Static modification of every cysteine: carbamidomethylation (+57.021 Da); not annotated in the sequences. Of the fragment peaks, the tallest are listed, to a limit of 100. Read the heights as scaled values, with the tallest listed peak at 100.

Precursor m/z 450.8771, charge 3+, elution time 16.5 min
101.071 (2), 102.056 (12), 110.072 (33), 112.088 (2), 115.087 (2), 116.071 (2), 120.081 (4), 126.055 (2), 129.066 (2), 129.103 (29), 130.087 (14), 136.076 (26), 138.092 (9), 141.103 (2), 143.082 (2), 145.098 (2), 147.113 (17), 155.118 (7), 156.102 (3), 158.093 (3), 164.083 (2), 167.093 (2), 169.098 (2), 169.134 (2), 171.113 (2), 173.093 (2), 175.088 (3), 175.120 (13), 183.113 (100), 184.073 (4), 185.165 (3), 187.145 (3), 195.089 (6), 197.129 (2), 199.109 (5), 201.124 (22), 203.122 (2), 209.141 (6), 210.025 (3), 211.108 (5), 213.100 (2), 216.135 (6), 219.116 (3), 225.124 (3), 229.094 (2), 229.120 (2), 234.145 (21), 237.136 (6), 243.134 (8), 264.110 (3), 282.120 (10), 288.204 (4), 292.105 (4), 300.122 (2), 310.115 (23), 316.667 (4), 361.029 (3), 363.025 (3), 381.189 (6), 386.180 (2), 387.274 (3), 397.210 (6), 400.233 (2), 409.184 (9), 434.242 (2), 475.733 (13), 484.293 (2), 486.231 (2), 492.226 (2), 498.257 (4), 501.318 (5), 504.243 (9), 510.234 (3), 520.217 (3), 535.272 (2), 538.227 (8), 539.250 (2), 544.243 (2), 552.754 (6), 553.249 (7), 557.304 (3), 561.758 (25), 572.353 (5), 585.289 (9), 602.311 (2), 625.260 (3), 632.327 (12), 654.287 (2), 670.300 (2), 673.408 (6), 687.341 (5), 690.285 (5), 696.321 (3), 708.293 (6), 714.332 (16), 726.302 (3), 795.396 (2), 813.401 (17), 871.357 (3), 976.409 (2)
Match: EVN(deam)GHVESTYSK
Match confidence: 99%
Calculated monoisotopic mass: 1349.6099 Da
Mass error: -0.3 ppm
Share of listed intensity explained: 53%
Backbone bonds with an ion: 10 of 11
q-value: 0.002
Protein match: Uncharacterized protein (FUG_LOCUS18743, A0A4U9EYJ6)
Taxon: Gibberella zeae
Measured neutral mass: 1349.609 Da
Residues the ladder does not order: E1-V2
Marked peaks: H immonium at 110.072, y1-H2O at 129.103, Y immonium at 136.076, y10++ at 561.758, internal-N(deam)GH at 310.115, a2 at 201.124, y2 at 234.145, y1 at 147.113, y7 at 813.401, y6 at 714.332, y1-NH3 at 130.087, y8++ at 475.733, a1 at 102.056, y9++ at 504.243, y5 at 585.289, internal-VN(deam)GH at 409.184, b5 at 538.227, y10-NH3++ at 553.249, internal-HV at 237.136, y2-H2O at 216.135, y10-H2O++ at 552.754, y3 at 397.210, internal-GH at 195.089, internal-HV-CO at 209.141, y3++ at 199.109, b2-H2O at 211.108, y4 at 498.257, y6-H2O at 696.321, b5-H2O at 520.217, a5 at 510.234, b2 at 229.120, internal-GH-CO at 167.093, y7-H2O at 795.396

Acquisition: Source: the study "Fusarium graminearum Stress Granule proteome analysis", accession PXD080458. Sample origin: Fusarium graminearum. The study characterises heat shock-induced stress granule-like structures in the wheat pathogen Fusarium graminearum, using purification followed by RNA-seq and proteomics. Proteins in the stress granule-enriched fraction were compared with whole-cell lysate under heat shock to find putative stress granule components, such as the mRNA export factor FgYra1. Stress granule-enriched fraction separated by SDS-PAGE; bands excised and trypsin digested; EASY-nLC-1000 with PepMap C18, 90 min gradient; Q Exactive, positive mode, data-dependent top-10 HCD. Sample conditions: extract: stress granule-enriched fraction. Proteins were cut into peptides with trypsin. MS used: Q Exactive.